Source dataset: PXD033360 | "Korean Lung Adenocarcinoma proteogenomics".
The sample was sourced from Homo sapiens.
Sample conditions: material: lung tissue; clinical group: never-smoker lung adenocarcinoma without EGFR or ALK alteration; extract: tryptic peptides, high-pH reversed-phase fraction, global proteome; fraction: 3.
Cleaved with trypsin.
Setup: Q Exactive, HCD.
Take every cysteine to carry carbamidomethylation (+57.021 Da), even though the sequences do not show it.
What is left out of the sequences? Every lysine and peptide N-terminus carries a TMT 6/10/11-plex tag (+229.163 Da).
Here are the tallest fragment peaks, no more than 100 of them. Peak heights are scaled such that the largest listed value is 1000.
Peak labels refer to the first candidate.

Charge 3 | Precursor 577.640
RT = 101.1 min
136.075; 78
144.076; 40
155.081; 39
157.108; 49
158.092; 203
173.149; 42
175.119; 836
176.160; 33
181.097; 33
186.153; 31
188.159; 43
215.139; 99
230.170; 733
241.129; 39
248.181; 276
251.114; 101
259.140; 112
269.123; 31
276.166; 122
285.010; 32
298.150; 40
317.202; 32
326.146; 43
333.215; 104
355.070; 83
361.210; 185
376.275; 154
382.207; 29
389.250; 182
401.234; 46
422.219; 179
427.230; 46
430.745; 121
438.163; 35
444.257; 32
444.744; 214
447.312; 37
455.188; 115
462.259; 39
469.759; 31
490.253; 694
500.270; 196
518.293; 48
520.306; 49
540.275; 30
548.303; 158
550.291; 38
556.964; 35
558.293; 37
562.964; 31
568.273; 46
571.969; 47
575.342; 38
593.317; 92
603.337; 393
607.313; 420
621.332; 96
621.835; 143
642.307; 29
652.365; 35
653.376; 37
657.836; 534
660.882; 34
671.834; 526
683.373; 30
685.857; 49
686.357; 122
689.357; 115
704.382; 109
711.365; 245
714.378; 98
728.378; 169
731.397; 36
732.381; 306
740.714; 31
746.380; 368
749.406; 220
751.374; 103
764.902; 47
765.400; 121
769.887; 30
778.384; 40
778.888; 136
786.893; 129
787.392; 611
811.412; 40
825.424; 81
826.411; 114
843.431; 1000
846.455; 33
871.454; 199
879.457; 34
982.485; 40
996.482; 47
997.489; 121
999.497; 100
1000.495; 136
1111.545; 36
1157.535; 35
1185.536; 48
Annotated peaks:
mz,ion
175.119,y1 +R
276.166,y2 +T
389.250,y3 +I
518.293,y4 +E
689.357,y6 +GN
746.380,y7 +G
843.431,y8 +P
422.219,y8 2+
500.270,y9 2+ +R
621.332,y11 2+ +LE
685.857,y12 2+ +E
361.210,b1 +M
490.253,b2 +E
603.337,b3 +L
732.381,b4 +E
444.744,b5 2+ +R
550.291,b8 2+ +PGG
607.313,b9 2+ +N
671.834,b10 2+ +E
728.378,b11 2+ +I
157.108,y1-H2O
158.092,y1-NH3
259.140,y2-NH3
825.424,y8-H2O
826.411,y8-NH3
1111.545,y10-NH3
871.454,b5-NH3
769.887,b12-H2O 2+
333.215,a1
462.259,a2
575.342,a3
704.382,a4
571.969,precursor-NH3 3+
155.081,int. PG
215.139,int. IT
326.146,int. PGGN
455.188,int. PGGNE
568.273,int. PGGNEI
230.170,cleaved tag
621.835,y11 2+ M+1
Putative peptide: MELERPGGNEITR (confidence 99%)
Elemental formula: C69[13C]4H124N21[15N]O24S | Intensity explained: 62% | Backbone bonds with an ion: 12 of 12 | Protein match: Fibrinogen alpha chain (FGA, P02671) | Location: 259-271 | Neutral mass: 1729.898 Da
Further peaks fit a co-eluting peptide: NGFYPATR/2 at m/z 577.81, with b2 401.234, y4 444.257, b3 548.303, b4 711.365, y7 811.412, b6 879.457